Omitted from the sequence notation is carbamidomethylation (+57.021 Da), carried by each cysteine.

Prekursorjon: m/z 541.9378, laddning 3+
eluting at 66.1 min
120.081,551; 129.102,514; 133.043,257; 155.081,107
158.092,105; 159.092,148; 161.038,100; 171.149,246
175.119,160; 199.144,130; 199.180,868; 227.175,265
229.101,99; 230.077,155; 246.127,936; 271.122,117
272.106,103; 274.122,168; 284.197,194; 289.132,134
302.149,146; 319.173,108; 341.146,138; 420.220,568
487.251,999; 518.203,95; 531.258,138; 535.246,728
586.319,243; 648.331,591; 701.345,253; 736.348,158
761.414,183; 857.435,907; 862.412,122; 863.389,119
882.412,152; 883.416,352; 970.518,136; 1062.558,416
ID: CICKPGFLLDTSGR (near certain, 99%)
Modifications: only the fixed ones; Calculated monoisotopic mass: 1622.7909 Da; Mass error: +0.4 ppm; Share of listed intensity explained: 44%; Backbone bonds with an ion: 8 of 13; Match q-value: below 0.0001; Source protein: Fibrillin-1 (fbn1, A0A8P4KN02); Position in protein: 634-647; Taxon: Dicentrarchus labrax; Stretches of unproven order: C1-I2, C3-K4, P5-F7, S12-G13
Assignments:
120.081,551 imm F; 129.102,514 ?; 133.043,257 a1; 155.081,107 int PG
158.092,105 y1-NH3; 159.092,148 ?; 161.038,100 ?; 171.149,246 ?
175.119,160 y1; 199.144,130 ?; 199.180,868 ?; 227.175,265 ?
229.101,99 ?; 230.077,155 ?; 246.127,936 a2; 271.122,117 ?
272.106,103 ?; 274.122,168 b2; 284.197,194 ?; 289.132,134 int CK
302.149,146 y3-NH3; 319.173,108 y3; 341.146,138 ?; 420.220,568 y4
487.251,999 ?; 518.203,95 ?; 531.258,138 ?; 535.246,728 y5
586.319,243 ?; 648.331,591 y6; 701.345,253 ?; 736.348,158 ?
761.414,183 y7; 857.435,907 ?; 862.412,122 ?; 863.389,119 b7
882.412,152 ?; 883.416,352 ?; 970.518,136 ?; 1062.558,416 y10
Likely also present: ILGVDVPQDK [z=2] - b2 227.175, b3 284.197, y4 487.251, y5 586.319, y6 701.345, y8 857.435, y9 970.518

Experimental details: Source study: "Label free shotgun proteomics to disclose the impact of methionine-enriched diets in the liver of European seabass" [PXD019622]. The sample under study is from Dicentrarchus labrax. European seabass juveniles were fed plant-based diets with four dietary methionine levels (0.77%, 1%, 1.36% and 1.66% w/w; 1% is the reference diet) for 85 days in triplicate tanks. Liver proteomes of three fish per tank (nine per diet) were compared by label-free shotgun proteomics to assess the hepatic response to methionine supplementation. Sample conditions: material: liver; time: 85 days of feeding. Digestion enzyme: trypsin. The mass spectrometer was Q Exactive.